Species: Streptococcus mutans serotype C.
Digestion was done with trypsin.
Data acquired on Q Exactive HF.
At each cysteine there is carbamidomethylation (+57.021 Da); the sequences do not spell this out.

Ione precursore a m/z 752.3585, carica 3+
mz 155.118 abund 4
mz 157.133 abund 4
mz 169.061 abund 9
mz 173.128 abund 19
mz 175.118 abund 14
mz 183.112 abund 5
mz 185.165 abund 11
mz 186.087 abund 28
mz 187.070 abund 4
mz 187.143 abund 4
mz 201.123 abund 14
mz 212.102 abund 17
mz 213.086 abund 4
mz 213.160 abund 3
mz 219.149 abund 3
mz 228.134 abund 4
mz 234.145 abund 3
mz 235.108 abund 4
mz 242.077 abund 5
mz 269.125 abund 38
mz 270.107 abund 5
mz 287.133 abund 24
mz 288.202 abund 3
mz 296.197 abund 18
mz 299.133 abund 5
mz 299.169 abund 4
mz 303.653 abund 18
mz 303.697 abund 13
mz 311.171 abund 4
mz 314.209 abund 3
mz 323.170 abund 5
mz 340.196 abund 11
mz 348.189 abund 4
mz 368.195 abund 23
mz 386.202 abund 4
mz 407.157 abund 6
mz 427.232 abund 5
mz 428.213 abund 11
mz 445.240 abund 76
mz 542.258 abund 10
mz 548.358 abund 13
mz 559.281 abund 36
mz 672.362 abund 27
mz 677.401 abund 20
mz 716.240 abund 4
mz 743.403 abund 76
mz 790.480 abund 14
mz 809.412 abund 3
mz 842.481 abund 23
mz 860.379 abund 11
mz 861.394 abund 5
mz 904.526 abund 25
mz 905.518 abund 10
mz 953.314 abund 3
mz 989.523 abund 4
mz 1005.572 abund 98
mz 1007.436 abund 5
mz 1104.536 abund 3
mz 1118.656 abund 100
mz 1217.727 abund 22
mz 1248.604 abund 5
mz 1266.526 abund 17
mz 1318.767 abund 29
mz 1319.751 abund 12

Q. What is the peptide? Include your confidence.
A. ISIMDGDQFGSDFVAINPNSK (very high, 99%)

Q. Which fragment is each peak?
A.
- 173.128: a2
- 183.112: b2-H2O
- 201.123: b2
- 234.145: y2
- 296.197: b3-H2O
- 299.133: int(PNS)
- 299.169: int(AIN)
- 314.209: b3
- 348.189: y3
- 407.157: int(FGSD)
- 427.232: b4-H2O
- 428.213: y4-NH3
- 445.240: b4
- 542.258: b5-H2O
- 559.281: y5
- 672.362: y6
- 743.403: y7
- 842.481: y8
- 860.379: b8
- 989.523: y9
- 1007.436: b9
- 1248.604: y12
- 1266.526: b12
Probable second peptide in the scan: GQTVITNIEFILR, 2+, precursor 752.43. Ions: y1 175.118, b2 186.087, b3 287.133, y2 288.202, b4 386.202, y6 790.480, y7 904.526, y8 1005.572, y9 1118.656, y10 1217.727, y11 1318.767